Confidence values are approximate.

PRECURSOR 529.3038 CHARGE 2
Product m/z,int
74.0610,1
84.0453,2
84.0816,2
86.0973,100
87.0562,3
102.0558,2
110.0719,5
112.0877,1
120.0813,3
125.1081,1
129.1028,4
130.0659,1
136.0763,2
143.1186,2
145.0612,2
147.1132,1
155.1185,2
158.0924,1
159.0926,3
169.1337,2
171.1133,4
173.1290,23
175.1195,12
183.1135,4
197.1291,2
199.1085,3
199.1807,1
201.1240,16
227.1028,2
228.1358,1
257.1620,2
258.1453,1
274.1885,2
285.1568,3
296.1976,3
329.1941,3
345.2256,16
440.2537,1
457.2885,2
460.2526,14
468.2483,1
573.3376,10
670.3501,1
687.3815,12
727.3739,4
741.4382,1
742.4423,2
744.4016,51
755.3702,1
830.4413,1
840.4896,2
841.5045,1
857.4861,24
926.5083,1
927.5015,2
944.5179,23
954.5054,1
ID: LSLGNLDAVR [99%]
Molecular formula: C45H80N14O15; Calculated mass: 1056.5928 Da; From protein: GDP-mannose 4,6-dehydratase (gmd, A0ABY3YSY1); Taxon: Streptomyces rimosus; Neutral mass: 1056.593 Da
Peak identities: 86.0973 (immonium L/I) | 87.0562 (immonium N) | 112.0877 (immonium R-17) | 143.1186 (int(LG-28)) | 158.0924 (y1-17) | 171.1133 (int(LG)) | 173.1290 (a2) | 175.1195 (y1) | 183.1135 (b2-18) | 201.1240 (b2) | 228.1358 (int(NL)) | 257.1620 (y2-17) | 258.1453 (int(SLG)) | 274.1885 (y2) | 285.1568 (int(LGN)) | 296.1976 (b3-18) | 345.2256 (y3) | 460.2526 (y4) | 468.2483 (b5-17) | 573.3376 (y5) | 670.3501 (y6-17) | 687.3815 (y6) | 727.3739 (y7-17) | 744.4016 (y7) | 857.4861 (y8) | 926.5083 (y9-18) | 944.5179 (y9)

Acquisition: The specimen is from Streptomyces rimosus subsp. rimosus. Sample details: material: cells. Proteins were digested with trypsin. Instrument: Q Exactive HF. Peaks come from MaxQuant's processed lists, in which most multiply charged fragments are given as 1+.